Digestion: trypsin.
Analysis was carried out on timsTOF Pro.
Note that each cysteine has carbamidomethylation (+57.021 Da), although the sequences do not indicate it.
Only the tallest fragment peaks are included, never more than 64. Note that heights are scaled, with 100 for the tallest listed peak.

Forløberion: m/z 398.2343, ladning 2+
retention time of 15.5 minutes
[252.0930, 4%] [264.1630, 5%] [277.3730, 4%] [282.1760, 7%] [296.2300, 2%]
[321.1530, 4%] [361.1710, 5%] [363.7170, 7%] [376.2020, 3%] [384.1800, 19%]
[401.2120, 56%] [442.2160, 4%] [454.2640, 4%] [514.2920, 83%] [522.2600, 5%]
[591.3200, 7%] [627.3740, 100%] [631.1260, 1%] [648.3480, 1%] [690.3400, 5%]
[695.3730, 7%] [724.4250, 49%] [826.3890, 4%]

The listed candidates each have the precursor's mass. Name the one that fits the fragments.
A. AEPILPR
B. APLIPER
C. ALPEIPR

Answer: B
b and y ions matched in the spectrum: 1 for A, 5 for B and 3 for C.

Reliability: almost certain
Fragment ions: b3 = 282.1760, y3-17 = 384.1800, y3 = 401.2120, y4 = 514.2920, y5 = 627.3740, y6 = 724.4250